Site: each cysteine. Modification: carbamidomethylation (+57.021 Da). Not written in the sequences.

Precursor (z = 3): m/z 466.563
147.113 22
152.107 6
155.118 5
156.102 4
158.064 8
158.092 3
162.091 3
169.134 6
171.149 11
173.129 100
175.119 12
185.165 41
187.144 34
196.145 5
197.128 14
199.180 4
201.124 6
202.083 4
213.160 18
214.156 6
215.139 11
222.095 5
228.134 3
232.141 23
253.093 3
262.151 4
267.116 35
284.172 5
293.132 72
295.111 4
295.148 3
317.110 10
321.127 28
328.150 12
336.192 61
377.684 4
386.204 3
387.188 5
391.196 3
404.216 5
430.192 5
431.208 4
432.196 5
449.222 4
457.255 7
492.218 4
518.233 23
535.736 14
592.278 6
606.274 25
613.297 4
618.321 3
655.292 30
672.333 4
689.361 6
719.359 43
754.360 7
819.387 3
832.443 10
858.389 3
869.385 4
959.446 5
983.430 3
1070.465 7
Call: LTLSNDVHGNDGR
Confidence: firm, 99%
Mods: none
Theoretical neutral mass: 1396.6695 Da
Cleavages seen: 9 of 12
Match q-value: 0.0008
Measured neutral mass: 1396.667 Da
Peptide ends: one end was not made by the enzyme
Order not shown by the fragments: L1-T2, G9-D11
Fragment ions:
187.144  a2
655.292  y6
232.141  y2
518.233  y5
197.128  b2-18
535.736  y10^2+
175.119  y1
328.150  y6^2+
215.139  b2
317.110  int SND
1070.465  y10
754.360  y7
592.278  y11^2+
430.192  int LSND
869.385  y8
377.684  y7^2+
492.218  y9^2+
158.092  y1-17
983.430  y9

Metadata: Sample species: Bombyx mori. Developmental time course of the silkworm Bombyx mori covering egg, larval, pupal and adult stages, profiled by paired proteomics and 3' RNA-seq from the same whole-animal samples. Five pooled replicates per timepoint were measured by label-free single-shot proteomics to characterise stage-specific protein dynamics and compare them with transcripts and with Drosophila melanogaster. Experimental condition: material: whole animal; time: egg, freshly laid (white); stage: egg. For digestion, trypsin was used. Note that the data were acquired on Orbitrap Exploris 480 with HCD fragmentation.